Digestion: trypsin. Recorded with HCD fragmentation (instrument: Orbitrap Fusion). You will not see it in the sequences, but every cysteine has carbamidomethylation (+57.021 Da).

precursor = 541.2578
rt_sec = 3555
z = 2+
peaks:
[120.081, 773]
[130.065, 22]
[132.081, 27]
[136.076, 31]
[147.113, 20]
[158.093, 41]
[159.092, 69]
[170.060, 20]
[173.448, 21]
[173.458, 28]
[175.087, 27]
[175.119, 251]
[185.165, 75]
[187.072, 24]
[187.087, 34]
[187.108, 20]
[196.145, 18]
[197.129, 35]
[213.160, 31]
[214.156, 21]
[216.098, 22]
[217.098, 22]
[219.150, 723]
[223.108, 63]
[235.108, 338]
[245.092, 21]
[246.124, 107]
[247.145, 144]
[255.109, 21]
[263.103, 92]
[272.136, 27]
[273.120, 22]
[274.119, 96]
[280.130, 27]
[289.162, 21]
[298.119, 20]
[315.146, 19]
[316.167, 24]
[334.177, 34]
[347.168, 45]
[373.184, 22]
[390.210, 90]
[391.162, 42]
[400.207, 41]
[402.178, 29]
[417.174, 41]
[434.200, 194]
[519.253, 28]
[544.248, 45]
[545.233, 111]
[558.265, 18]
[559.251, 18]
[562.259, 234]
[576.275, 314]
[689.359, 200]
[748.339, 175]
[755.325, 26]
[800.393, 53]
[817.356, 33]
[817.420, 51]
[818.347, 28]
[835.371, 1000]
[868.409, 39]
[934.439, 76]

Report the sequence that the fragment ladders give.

The neutral mass calculated from the precursor m/z 541.2578 and charge 2+ is 1080.501 Da.

y ions, from the C-terminus, starting at water plus a proton (19.018):
y1 175.119: +156.101 = R
y3 347.168: +172.049 = a gap, perhaps D + G
y4 434.200: +87.032 = S
y5 562.259: +128.059 = Q
y6 748.339: +186.080 = W
y7 835.371: +87.032 = S
y8 934.439: +99.068 = V
Mass difference, last y ion to MH+: 147.07 = F

b ions, from the N-terminus, starting at a proton (1.007):
b2 247.145: +246.138 = a gap, perhaps F + V
b3 334.177: +87.032 = S

These singly charged ions give only part of the sequence: FVSWQS[172.049 Da]R.

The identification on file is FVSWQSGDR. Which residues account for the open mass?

The gap of 172.049 is GD, calculated 172.048.
Calculated mass 1080.499 Da; observed 1080.501 Da.

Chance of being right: 99%
Labelled peaks: 175.119: y1 +R; 347.168: y3 +GD; 434.200: y4 +S; 562.259: y5 +Q; 748.339: y6 +W; 835.371: y7 +S; 934.439: y8 +V; 247.145: b2 +FV; 334.177: b3 +S; 158.093: y1-NH3; 272.136: y2-H2O; 273.120: y2-NH3; 417.174: y4-NH3; 544.248: y5-H2O; 545.233: y5-NH3; 817.356: y7-H2O; 818.347: y7-NH3; 316.167: b3-H2O; 219.150: a2; 187.108: internal VS; 216.098: internal QS; 246.124: internal SW-CO; 274.119: internal SW; 315.146: internal WQ; 402.178: internal SWQ; 120.081: F immonium; 159.092: W immonium